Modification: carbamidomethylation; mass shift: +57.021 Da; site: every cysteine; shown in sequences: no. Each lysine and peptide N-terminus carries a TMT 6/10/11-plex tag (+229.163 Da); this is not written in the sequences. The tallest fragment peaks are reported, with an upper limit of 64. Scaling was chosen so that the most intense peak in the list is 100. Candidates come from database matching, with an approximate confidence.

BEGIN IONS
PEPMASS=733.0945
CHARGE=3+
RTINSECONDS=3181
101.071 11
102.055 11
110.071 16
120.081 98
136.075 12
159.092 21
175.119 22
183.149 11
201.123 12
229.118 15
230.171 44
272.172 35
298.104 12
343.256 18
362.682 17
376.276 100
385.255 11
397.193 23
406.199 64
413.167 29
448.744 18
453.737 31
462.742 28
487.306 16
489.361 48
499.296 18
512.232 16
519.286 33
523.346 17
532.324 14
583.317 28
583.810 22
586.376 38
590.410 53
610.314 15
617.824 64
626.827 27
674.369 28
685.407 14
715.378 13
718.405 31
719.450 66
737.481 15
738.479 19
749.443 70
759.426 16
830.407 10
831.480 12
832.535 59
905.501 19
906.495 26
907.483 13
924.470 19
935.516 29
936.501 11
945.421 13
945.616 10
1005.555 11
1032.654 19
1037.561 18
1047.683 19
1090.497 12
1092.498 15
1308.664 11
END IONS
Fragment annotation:
376.276	y1
719.450	y4
406.199	b5^2
617.824	b9-H2O^2
832.535	y5
590.410	y3
489.361	y2
230.171	intact tag
519.286	b7^2
453.737	b6-H2O^2
583.317	b8^2
462.742	b6^2
674.369	b10-H2O^2
626.827	b9^2
397.193	b5-H2O^2
924.470	b6
1032.654	y7
1037.561	b7
362.682	b4^2
110.071	imm(H)
610.314	b3
201.123	internal-SI
102.055	imm(E)
101.071	imm(Q)
945.616	y6
Candidate: NEHNSILQSLLETLK
Estimated probability: 0.99
Mods: only the fixed ones; Molecular formula: C91[13C]8H167N23[15N]2O30; Calculated mass: 2196.2520 Da; Precursor error: +4.4 ppm; Share of listed intensity explained: 51%; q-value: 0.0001; Neutral mass: 2196.262 Da

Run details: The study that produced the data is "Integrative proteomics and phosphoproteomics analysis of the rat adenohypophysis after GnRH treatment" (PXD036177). Species of origin: Rattus norvegicus. Sample details: material: adenohypophysis; multiplexed conditions: negative control and GnRH (gonadorelin) treated. Proteins were cut into peptides with trypsin. Instrument used: Q Exactive HF. Fragmentation used: HCD.